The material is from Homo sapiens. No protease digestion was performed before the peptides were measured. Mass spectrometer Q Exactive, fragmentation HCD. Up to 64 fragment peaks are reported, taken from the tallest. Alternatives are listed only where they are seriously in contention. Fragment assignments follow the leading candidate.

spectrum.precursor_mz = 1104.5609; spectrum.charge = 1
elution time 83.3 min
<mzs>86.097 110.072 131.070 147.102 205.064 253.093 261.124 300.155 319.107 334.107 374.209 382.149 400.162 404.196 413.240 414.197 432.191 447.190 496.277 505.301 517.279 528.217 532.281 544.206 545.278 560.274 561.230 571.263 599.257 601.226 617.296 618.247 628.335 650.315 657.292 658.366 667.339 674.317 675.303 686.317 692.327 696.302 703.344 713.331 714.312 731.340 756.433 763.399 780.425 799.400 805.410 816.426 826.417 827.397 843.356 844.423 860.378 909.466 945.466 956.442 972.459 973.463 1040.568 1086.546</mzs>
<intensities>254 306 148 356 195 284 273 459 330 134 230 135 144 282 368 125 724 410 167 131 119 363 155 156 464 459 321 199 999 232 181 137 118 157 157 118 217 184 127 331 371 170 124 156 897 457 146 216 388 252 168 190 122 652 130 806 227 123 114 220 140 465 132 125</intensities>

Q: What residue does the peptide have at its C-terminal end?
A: It is leucine or isoleucine (L/I).

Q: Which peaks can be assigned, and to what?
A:
y6 692.327
y7 +I 805.410
b3 +GEI 300.155
b4 +I 413.240
b5 +M(+15.99) 560.274
b6 +G 617.296
b7 +N 731.340
b8 +I 844.423
b9 +E 973.463
y6-H2O 674.317
y6-NH3 675.303
b5-CH4SO 496.277
b7-CH4SO 667.339
b7-H2O 713.331
b7-NH3 714.312
b8-CH4SO 780.425
b8-H2O 826.417
b8-NH3 827.397
b9-CH4SO 909.466
b9-NH3 956.442
a5 532.281
a7 703.344
a8 816.426
a9 945.466
prec-CH4SO 1040.568
prec-H2O 1086.546
int(M(+15.99)GN) 319.107
int(IIM(+15.99)) 374.209
int(GNIE) 414.197
int(IM(+15.99)GN) 432.191
Imm-L/I 86.097

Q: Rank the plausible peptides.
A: {"GEIIM(+15.99)GNIEL": "99%"}
Another precursor seems to contribute: HDFQAPYLL (1+), giving b2 253.093, b3 400.162, y4 505.301, b4 528.217, b5 599.257, b8 972.459